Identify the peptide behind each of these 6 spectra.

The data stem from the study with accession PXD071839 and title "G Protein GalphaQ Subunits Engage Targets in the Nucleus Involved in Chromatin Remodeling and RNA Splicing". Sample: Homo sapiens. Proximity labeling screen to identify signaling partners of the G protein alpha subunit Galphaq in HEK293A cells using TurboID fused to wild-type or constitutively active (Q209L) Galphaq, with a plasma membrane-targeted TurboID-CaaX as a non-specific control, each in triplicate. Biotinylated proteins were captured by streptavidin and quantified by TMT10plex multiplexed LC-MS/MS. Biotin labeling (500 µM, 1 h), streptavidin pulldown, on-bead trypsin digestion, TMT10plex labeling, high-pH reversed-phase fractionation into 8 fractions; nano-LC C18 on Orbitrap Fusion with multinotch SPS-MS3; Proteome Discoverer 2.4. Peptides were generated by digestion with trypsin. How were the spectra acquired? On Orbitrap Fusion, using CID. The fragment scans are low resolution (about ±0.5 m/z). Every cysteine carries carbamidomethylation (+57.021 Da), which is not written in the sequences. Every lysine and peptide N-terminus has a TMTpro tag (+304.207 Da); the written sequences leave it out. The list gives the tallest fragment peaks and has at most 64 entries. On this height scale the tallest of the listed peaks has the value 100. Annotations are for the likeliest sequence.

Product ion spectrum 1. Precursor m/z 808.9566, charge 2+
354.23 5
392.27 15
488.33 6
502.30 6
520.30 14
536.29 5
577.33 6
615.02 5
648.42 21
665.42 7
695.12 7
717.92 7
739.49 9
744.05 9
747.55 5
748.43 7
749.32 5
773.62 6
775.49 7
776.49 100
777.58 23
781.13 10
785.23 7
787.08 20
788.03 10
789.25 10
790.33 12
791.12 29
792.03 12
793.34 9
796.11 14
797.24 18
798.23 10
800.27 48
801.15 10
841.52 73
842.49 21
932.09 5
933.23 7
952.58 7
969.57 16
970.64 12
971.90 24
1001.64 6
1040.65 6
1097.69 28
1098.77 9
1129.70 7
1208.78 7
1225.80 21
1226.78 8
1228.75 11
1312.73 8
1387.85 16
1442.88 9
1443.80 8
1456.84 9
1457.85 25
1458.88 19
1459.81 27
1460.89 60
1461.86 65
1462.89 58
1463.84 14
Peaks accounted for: 488.33 y4; 841.52 y7 +PQQ; 969.57 y8 +Q; 1040.65 y9 +A; 1097.69 y10 +G; 1225.80 y11 +Q; 392.27 b1 +S; 520.30 b2 +Q; 577.33 b3 +G; 648.42 b4 +A; 776.49 b5 +Q; 1001.64 b7 +PQ; 1129.70 b8 +Q; 1228.75 b9 +V; 1442.88 b11 +TL; 952.58 y8-NH3; 1208.78 y11-NH3; 502.30 b2-H2O; 1312.73 b10-NH3; 748.43 a5; 800.27 precursor-H2O 2+; 777.58 b5 isotope; 842.49 y7 isotope; 970.64 y8 isotope; 1098.77 y10 isotope; 1226.78 y11 isotope; 1443.80 b11 isotope
Sequence: SQGAQPQQVTLR
Match confidence: 99%
Chemical formula: C62[13C]7H118N20[15N]2O22
Bond coverage: 9 of 11

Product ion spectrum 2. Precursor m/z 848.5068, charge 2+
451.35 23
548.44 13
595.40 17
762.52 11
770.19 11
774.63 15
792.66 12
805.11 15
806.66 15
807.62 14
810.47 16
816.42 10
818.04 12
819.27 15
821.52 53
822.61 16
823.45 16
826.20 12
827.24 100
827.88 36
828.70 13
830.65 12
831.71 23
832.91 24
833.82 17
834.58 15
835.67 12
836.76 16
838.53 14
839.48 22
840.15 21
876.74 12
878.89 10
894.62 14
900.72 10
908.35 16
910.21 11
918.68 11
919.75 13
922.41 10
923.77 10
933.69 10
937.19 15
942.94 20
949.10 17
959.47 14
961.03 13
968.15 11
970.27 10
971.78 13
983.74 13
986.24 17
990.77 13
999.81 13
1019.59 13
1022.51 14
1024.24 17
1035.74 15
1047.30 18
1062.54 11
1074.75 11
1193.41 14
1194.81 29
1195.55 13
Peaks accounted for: 451.35 y1 +K; 595.40 y3 +SG; 922.41 y6 +LVD; 1035.74 y7 +L; 774.63 b4; 839.48 precursor-H2O 2+
Sequence: IQDLLVDSGK
Match confidence: 90%
Chemical formula: C63[13C]14H132N14[15N]4O23
Bond coverage: 4 of 9

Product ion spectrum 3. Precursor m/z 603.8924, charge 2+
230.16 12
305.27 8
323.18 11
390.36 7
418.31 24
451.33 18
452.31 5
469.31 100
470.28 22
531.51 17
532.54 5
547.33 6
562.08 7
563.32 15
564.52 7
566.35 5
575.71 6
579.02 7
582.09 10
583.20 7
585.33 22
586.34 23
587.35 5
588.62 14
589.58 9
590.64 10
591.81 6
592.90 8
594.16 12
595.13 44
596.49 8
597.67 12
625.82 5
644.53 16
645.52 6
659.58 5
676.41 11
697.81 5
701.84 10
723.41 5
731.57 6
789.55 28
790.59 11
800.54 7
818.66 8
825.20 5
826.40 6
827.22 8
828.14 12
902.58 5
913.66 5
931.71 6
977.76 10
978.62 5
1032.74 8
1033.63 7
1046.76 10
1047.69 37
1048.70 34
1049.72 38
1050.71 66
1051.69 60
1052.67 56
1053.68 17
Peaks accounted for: 563.32 y5; 676.41 y6 +I; 789.55 y7 +L; 418.31 b1 +L; 531.51 b2 +L; 644.53 b3 +I; 731.57 b4 +S; 818.66 b5 +S; 931.71 b6 +L; 1032.74 b7 +T; 800.54 b5-H2O; 913.66 b6-H2O; 390.36 a1; 595.13 precursor-H2O 2+; 532.54 b2 isotope; 564.52 y5 isotope; 645.52 b3 isotope; 790.59 y7 isotope
Sequence: LLISSLTR
Match confidence: 99%
Chemical formula: C48[13C]7H100N12[15N]2O15
Bond coverage: 7 of 7

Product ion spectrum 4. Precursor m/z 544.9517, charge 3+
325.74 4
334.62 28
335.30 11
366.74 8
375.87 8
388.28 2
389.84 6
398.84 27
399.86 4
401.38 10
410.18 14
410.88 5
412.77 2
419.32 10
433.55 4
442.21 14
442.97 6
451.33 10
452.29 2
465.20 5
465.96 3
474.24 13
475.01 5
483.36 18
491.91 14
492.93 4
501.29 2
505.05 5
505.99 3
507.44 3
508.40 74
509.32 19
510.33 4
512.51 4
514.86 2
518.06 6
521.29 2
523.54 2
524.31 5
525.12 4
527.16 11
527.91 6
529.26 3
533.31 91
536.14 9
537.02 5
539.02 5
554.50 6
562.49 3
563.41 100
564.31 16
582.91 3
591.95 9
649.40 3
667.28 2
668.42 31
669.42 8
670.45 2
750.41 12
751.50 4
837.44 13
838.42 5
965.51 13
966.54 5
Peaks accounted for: 451.33 y1 +K; 508.40 y2 +G; 668.42 y3 +C; 334.62 y3 2+; 398.84 y4 2+ +Q; 442.21 y5 2+ +S; 536.14 y7 2+ +ST; 649.40 b4; 750.41 b5 +T; 837.44 b6 +S; 965.51 b7 +Q; 483.36 b7 2+; 563.41 b8 2+ +C; 591.95 b9 2+ +G; 366.74 b5-H2O 2+; 410.18 b6-H2O 2+; 474.24 b7-H2O 2+; 419.32 a2 or b6 2+; 452.29 y1 isotope; 509.32 y2 isotope; 669.42 y3 isotope; 751.50 b5 isotope; 838.42 b6 isotope
Sequence: AADSTSQCGK
Match confidence: 99%
Chemical formula: C54[13C]14H115N15[15N]4O24S
Bond coverage: 7 of 9

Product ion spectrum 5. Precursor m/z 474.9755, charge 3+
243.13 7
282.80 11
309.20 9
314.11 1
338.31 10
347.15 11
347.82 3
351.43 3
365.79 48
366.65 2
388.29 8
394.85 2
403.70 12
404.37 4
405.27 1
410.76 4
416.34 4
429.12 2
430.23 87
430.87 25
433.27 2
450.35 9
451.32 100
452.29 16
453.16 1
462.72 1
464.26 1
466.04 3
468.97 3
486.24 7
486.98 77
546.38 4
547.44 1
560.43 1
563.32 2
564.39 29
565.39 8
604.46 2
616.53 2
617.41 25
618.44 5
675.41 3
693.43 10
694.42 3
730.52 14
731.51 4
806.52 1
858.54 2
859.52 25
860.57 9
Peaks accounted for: 451.32 y1 +K; 564.39 y2 +L; 282.80 y2 2+; 693.43 y3 +E; 347.15 y3 2+; 806.52 y4 +I; 403.70 y4 2+; 617.41 b3 +QLA; 309.20 b3 2+; 730.52 b4 +I; 365.79 b4 2+; 859.52 b5 +E; 430.23 b5 2+; 486.98 b6 2+ +L; 675.41 y3-H2O; 468.97 precursor-H2O 3+; 452.29 y1 isotope; 565.39 y2 isotope; 618.44 b3 isotope; 694.42 y3 isotope; 731.51 b4 isotope; 860.57 b5 isotope
Sequence: QLAIELK
Match confidence: 98%
Chemical formula: C53[13C]14H117N11[15N]4O17
Bond coverage: 4 of 6

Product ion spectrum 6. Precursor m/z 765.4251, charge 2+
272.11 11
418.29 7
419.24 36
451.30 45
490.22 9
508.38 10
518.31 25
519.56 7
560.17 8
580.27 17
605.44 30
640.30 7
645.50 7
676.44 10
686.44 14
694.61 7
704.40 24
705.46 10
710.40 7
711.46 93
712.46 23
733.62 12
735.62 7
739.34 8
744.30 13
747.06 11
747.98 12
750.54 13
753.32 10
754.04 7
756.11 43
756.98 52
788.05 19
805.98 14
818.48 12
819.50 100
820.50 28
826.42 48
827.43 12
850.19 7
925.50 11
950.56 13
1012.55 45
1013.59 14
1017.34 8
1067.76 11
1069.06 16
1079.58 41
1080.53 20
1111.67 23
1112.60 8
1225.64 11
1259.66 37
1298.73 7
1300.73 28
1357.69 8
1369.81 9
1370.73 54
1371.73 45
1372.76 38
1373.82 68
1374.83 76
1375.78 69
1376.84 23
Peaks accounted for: 451.30 y1 +K; 580.27 y2 +E; 711.46 y3 +M; 826.42 y4 +D; 925.50 y5 +V; 1012.55 y6 +S; 1111.67 y7 +V; 419.24 b1 +N; 518.31 b2 +V; 605.44 b3 +S; 704.40 b4 +V; 819.50 b5 +D; 950.56 b6 +M; 1079.58 b7 +E; 686.44 b4-H2O; 490.22 a2; 676.44 a4; 756.11 precursor-H2O 2+; 705.46 b4 isotope; 712.46 y3 isotope; 820.50 b5 isotope; 827.43 y4 isotope; 1013.59 y6 isotope; 1080.53 b7 isotope; 1112.60 y7 isotope
Sequence: NVSVDMEK
Match confidence: 99%
Chemical formula: C53[13C]14H114N12[15N]4O21S
Bond coverage: 7 of 7